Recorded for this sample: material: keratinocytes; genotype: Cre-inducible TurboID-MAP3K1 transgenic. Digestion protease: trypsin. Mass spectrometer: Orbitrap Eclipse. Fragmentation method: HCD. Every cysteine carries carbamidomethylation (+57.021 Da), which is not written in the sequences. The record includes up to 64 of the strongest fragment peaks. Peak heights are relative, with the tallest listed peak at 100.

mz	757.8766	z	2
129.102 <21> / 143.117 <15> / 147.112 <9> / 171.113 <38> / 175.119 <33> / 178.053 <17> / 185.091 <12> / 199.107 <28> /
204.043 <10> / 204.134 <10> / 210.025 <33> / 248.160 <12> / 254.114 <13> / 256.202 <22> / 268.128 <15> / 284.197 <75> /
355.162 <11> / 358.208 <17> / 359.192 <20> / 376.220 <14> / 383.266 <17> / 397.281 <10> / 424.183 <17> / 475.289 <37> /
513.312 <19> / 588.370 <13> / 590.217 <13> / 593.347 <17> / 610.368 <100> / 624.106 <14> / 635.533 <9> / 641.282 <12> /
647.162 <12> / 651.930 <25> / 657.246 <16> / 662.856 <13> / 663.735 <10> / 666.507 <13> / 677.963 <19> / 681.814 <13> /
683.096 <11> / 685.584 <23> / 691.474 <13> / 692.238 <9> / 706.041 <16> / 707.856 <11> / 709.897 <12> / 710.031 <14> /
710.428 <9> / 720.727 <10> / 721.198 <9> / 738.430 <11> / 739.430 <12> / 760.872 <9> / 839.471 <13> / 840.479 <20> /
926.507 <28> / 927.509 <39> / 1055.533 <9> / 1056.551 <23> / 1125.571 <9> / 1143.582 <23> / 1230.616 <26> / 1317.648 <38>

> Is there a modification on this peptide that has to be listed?
No.

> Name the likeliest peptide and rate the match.
- TPSSSESTQPPGLAR | 99%

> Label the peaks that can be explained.
171.11	a2
175.12	y1
199.11	b2
268.13	b3-H2O
355.16	b4-H2O
513.31	y5
593.35	y6-NH3
610.37	y6
738.43	y7
839.47	y8
926.51	y9
1055.53	y10
1125.57	y11-NH3

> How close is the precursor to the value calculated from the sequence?
The theoretical value, m/z 757.8759, yields a relative error of +0.9 ppm.

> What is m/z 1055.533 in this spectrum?
The annotation at m/z 1055.533 is y10, which stands for the last 10 residues (ESTQPPGLAR), charge 1+.

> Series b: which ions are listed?
b2.